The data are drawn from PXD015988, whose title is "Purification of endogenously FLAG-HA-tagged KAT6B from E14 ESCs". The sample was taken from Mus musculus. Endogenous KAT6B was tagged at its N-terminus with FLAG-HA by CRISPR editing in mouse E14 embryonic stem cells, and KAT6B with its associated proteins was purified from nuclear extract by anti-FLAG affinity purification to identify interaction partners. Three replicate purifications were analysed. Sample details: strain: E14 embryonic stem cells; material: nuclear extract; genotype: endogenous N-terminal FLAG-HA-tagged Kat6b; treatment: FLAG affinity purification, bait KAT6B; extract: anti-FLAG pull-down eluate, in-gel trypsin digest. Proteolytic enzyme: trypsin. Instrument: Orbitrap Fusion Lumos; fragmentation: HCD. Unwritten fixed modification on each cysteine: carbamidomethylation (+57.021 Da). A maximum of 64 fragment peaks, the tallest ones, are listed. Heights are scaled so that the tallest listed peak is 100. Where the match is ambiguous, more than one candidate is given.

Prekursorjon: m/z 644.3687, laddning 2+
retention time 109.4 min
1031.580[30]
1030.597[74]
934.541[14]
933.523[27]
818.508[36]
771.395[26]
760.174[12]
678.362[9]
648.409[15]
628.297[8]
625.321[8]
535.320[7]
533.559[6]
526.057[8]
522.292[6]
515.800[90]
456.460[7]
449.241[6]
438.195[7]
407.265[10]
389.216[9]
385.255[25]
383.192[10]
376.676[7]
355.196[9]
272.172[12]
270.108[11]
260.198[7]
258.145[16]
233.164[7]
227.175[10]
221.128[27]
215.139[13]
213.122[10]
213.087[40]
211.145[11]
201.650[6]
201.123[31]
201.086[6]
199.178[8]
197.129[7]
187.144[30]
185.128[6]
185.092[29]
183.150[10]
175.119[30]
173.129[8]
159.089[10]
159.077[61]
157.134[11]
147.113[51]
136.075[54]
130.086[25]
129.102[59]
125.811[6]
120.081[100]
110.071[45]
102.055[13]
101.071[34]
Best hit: TGVPDGIIQFIK
Confidence: 0.99
Elemental formula: C60H98N14O17 | Precursor mass error: -0.5 ppm | Matched intensity: 56% | Backbone bonds with an ion: 9 of 11 | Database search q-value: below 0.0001 | Organism: Mus musculus | Precursor neutral mass: 1286.723 Da | Stretches of unproven order: T1-G2, G6-I7
Marked peaks:
ion	m/z
y1	147.11
y2	260.20
y3	407.27
y4	535.32
y5	648.41
y7	818.51
y9	1030.60
y9++	515.80
b2	159.08
b3	258.15
b4	355.20
y1-H2O	129.10
y1-NH3	130.09
int PD-CO	185.09
int VP	197.13
int PD	213.09
int II	227.18
int PDG	270.11
int PDGI	383.19
int IQF	389.22
immonium Q	101.07
immonium F	120.08